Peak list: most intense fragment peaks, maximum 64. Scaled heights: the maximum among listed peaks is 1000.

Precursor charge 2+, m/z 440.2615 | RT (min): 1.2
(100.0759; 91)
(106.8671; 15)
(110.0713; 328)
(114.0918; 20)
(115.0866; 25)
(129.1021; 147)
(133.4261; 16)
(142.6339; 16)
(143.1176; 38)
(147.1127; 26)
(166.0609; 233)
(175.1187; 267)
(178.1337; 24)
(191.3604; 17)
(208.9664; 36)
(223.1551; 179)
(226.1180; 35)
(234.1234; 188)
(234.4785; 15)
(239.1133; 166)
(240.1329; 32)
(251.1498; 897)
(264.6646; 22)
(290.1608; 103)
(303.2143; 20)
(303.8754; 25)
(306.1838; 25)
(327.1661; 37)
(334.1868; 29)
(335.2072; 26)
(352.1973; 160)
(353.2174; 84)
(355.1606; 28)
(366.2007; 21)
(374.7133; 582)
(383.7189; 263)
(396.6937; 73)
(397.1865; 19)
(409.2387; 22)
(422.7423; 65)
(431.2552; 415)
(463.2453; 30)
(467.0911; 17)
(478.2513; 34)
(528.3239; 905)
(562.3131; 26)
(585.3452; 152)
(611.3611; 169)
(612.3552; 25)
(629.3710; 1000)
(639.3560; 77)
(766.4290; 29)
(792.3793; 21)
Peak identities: {"175.1187": "y(1) +R", "303.2143": "y(2) +K", "528.3239": "y(4) +PQ", "264.6646": "y(4)++", "629.3710": "y(5) +T", "766.4290": "y(6) +H", "383.7189": "y(6)++", "251.1498": "b(2) +LH", "352.1973": "b(3) +T", "611.3611": "y(5)-H2O", "306.1838": "y(5)-H2O++", "374.7133": "y(6)-H2O++", "334.1868": "b(3)-H2O", "223.1551": "a(2)", "431.2552": "precursor-H2O++", "226.1180": "internal-PQ", "239.1133": "internal-HT", "327.1661": "internal-TPQ", "110.0713": "immonium H"}
Plausible peptides:
* LHTPQKR: 0.95
Mods: none | Calculated mass: 878.5086 Da | Precursor error: -0.2 ppm | Backbone bonds with an ion: 5 of 6 | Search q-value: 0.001 | Protein's organism: Homo sapiens | Stretches of unproven order: P4-Q5

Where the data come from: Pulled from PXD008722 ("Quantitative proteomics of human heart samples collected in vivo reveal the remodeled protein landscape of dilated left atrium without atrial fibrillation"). Species sampled: Homo sapiens. Sample details: material: right atrium biopsy; clinical group: mitral valve regurgitation; fraction: 4. The proteins were cleaved with trypsin. Mass spectrometer: Q Exactive. Fragmentation method: HCD.